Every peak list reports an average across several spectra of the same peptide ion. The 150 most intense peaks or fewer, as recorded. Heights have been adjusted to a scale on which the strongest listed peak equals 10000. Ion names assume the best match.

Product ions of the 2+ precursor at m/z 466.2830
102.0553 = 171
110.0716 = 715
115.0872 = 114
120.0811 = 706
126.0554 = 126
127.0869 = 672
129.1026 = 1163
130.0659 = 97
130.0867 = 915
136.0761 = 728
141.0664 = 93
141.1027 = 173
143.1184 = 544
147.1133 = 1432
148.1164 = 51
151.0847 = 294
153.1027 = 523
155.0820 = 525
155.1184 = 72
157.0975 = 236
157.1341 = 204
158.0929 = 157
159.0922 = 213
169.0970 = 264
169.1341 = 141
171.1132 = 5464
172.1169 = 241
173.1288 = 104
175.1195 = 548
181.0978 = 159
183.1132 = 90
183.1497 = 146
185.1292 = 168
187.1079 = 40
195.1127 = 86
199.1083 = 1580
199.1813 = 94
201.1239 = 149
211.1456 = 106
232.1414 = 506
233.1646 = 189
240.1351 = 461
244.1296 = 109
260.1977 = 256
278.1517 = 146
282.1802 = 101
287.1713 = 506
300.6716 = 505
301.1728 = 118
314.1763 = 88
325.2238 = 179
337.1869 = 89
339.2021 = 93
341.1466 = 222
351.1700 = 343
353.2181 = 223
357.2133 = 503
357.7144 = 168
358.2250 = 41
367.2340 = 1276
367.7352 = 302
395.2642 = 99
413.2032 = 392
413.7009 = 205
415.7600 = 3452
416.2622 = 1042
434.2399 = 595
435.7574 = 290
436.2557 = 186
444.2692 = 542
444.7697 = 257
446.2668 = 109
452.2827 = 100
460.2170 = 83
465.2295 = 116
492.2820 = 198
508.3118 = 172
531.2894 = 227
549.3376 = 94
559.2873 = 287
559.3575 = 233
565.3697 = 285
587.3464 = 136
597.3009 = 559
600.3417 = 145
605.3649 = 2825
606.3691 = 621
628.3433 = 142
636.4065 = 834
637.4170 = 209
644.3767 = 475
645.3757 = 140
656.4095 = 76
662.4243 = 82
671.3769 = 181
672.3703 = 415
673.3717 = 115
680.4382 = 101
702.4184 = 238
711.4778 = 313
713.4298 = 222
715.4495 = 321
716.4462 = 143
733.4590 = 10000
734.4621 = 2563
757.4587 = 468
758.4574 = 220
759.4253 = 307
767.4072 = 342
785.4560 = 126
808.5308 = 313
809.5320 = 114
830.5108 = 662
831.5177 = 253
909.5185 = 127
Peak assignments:
y1 +K-(na): 169.0970
y2 +L: 282.1802
y3 +L: 395.2642
y5 +AV: 565.3697
y6 +A: 636.4065
y7 +P: 733.4590
y7++: 367.2340
y8 +P: 830.5108
y8++: 415.7600
b2 +TP: 199.1083
y1-H2O: 151.0847
b2-H2O: 181.0978
b3-H2O: 278.1517
a2: 171.1132
internal PP: 195.1127
internal PAA: 240.1351
internal PPAA: 337.1869
internal PAAV: 339.2021
internal PPAAV: 436.2557
internal PAAVL: 452.2827
internal PPAAVL: 549.3376
a2 isotope: 172.1169
y7++ isotope: 367.7352
y8++ isotope: 416.2622
y6 isotope: 637.4170
y7 isotope: 734.4621
y8 isotope: 831.5177
Peptide: TPPAAVLLK, carrying a sodium ion in place of a proton (+21.982 Da) at an undetermined site, very high
Organism: Escherichia coli

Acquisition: This one is from Escherichia coli. Spectra were acquired by HCD fragmentation.